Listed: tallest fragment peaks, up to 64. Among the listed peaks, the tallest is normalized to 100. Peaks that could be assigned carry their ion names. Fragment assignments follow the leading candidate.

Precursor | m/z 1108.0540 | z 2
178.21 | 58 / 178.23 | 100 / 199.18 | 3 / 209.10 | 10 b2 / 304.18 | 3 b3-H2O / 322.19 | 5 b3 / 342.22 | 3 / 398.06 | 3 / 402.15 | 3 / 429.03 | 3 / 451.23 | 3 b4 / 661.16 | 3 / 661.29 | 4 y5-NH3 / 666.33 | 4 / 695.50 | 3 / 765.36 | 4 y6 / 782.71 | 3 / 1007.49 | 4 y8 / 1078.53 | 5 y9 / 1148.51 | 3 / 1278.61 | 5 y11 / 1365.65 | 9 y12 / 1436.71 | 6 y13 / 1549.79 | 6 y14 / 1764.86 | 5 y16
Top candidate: AHLESQLASSLALESPNEYR
Match probability: 99%
Next best: none close
Modified residues: none
Molecular formula: C95H151N27O34
Theoretical neutral mass: 2214.0917 Da
Intensity explained: 27%
Cleavages seen: 10 of 19
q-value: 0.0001
Neutral mass: 2214.093 Da
Order not fixed by the main ion series: A1-H2, S5-Q6, S10-L11, L13-E14, S15-R20

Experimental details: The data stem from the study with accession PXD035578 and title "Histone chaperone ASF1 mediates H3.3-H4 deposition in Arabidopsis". The analysed material came from Arabidopsis thaliana. Recorded for this sample: strain: Col-0; method: IP-MS, 140 min gradient, Orbitrap. Peptides were generated by digestion with trypsin. MS2 fragmentation method: HCD.